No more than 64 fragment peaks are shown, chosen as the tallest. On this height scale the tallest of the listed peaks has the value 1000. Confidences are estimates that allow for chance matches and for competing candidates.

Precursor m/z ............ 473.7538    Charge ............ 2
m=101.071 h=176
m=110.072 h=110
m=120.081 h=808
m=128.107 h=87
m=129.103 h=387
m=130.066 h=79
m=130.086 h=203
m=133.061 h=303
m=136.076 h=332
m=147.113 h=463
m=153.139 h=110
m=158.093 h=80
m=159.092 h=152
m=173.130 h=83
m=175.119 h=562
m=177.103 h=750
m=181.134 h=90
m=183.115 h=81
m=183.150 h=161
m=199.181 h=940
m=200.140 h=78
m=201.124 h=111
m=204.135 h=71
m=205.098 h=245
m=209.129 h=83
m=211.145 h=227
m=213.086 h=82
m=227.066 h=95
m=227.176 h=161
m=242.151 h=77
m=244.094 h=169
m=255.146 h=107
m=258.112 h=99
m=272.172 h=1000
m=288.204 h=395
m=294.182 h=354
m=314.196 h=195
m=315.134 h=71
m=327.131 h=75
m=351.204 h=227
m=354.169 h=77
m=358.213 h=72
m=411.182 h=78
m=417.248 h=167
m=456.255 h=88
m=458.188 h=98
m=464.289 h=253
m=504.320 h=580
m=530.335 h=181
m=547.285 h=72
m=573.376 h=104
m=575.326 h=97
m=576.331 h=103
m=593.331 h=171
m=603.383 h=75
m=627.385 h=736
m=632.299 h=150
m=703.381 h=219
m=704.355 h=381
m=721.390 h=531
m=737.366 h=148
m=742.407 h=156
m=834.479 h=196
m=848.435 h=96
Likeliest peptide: GFDPLIER - 99%
Mods: none
Calculated mass: 945.4920 Da
Error: +1.1 ppm
Intensity explained: 26%
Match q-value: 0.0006
Interpreted peaks:
m=101.071 h=176 [?]
m=110.072 h=110 [?]
m=120.081 h=808 [imm. F]
m=128.107 h=87 [?]
m=129.103 h=387 [?]
m=130.066 h=79 [?]
m=130.086 h=203 [?]
m=133.061 h=303 [?]
m=136.076 h=332 [?]
m=147.113 h=463 [?]
m=153.139 h=110 [?]
m=158.093 h=80 [y1-NH3+]
m=159.092 h=152 [?]
m=173.130 h=83 [?]
m=175.119 h=562 [y1+]
m=177.103 h=750 [a2+]
m=181.134 h=90 [?]
m=183.115 h=81 [?]
m=183.150 h=161 [?]
m=199.181 h=940 [?]
m=200.140 h=78 [?]
m=201.124 h=111 [?]
m=204.135 h=71 [?]
m=205.098 h=245 [b2+]
m=209.129 h=83 [?]
m=211.145 h=227 [?]
m=213.086 h=82 [?]
m=227.066 h=95 [?]
m=227.176 h=161 [?]
m=242.151 h=77 [?]
m=244.094 h=169 [?]
m=255.146 h=107 [?]
m=258.112 h=99 [?]
m=272.172 h=1000 [?]
m=288.204 h=395 [?]
m=294.182 h=354 [?]
m=314.196 h=195 [y5++]
m=315.134 h=71 [?]
m=327.131 h=75 [?]
m=351.204 h=227 [?]
m=354.169 h=77 [?]
m=358.213 h=72 [?]
m=411.182 h=78 [?]
m=417.248 h=167 [y3+]
m=456.255 h=88 [?]
m=458.188 h=98 [?]
m=464.289 h=253 [?]
m=504.320 h=580 [?]
m=530.335 h=181 [y4+]
m=547.285 h=72 [?]
m=573.376 h=104 [?]
m=575.326 h=97 [?]
m=576.331 h=103 [?]
m=593.331 h=171 [?]
m=603.383 h=75 [?]
m=627.385 h=736 [y5+]
m=632.299 h=150 [?]
m=703.381 h=219 [?]
m=704.355 h=381 [?]
m=721.390 h=531 [?]
m=737.366 h=148 [?]
m=742.407 h=156 [y6+]
m=834.479 h=196 [?]
m=848.435 h=96 [?]

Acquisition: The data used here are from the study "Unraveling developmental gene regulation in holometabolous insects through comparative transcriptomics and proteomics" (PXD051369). Sample from Bombyx mori. The sample: material: whole animal; time: pupa, day 3 post-pupation; stage: pupa. Proteolytic enzyme: trypsin. Instrument and fragmentation method: Orbitrap Exploris 480, HCD.